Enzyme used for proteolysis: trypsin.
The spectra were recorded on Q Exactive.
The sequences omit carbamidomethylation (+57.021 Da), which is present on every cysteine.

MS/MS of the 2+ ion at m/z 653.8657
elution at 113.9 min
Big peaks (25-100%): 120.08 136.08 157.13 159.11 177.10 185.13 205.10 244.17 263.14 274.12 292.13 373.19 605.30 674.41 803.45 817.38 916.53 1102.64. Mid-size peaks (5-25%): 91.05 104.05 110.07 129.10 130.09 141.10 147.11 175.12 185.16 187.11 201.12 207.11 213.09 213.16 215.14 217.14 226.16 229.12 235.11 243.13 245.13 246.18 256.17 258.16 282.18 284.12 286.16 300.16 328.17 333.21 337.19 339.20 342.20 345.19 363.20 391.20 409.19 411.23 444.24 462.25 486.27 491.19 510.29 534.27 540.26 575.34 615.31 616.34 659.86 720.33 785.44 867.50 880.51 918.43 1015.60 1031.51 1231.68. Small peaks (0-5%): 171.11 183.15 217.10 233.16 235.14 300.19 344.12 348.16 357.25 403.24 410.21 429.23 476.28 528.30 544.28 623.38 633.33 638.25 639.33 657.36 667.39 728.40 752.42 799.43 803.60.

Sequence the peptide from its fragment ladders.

The precursor appears at m/z 653.8657 with charge 2+; its neutral mass is 1305.717 Da.

y ions in order from the C-terminus, measured from water plus a proton (19.018):
y1 147.11: +128.09 = K
y2 246.18: +99.07 = V
y3 333.21: +87.03 = S
y4 462.25: +129.04 = E
y5 575.34: +113.09 = L/I
y6 674.41: +99.07 = V
y7 803.45: +129.04 = E
y8 916.53: +113.08 = L/I
y9 1015.60: +99.07 = V
y10 1102.64: +87.04 = S
Subtracting the last y ion from MH+: 204.08 = a gap that fits F + G (order open)

Start at 1.007 (a proton) and follow the b series from the N-terminus:
b2 205.10: +204.09 = a gap that fits F + G (order open)
b3 292.13: +87.03 = S
b4 391.20: +99.07 = V
b6 633.33: +242.13 = a gap that fits E + L/I, or K + N (order open)

That gives [204.09]SVLEVLESVK; these steps do not settle the rest. L is written for L/I.

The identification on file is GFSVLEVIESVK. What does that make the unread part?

GF weighs 204.090, for the gap of 204.09.
The peptide's calculated mass is 1305.718 Da.

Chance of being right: 99%
Matched peaks: 120.08 is immonium F, 129.10 is y1-H2O, 130.09 is y1-NH3, 147.11 is y1, 159.11 is int. SV-CO, 177.10 is a2, 185.16 is int. VL-CO, 187.11 is int. SV, 201.12 is int. EV-CO, 205.10 is b2, 207.11 is int. FS-CO, 213.16 is int. VL, 215.14 is int. LE-CO, 217.10 is int. FS-H2O, 229.12 is int. EV, 235.11 is int. FS, 243.13 is int. LE, 246.18 is y2, 274.12 is b3-H2O, 292.13 is b3, 333.21 is y3, 342.20 is int. VLE, 363.20 is a4, 373.19 is b4-H2O, 391.20 is b4, 429.23 is int. SVLE, 444.24 is y4-H2O, 462.25 is y4, 486.27 is b5-H2O, 575.34 is y5, 615.31 is b6-H2O, 633.33 is b6, 674.41 is y6, 785.44 is y7-H2O, 803.45 is y7, 916.53 is y8, 1015.60 is y9, 1102.64 is y10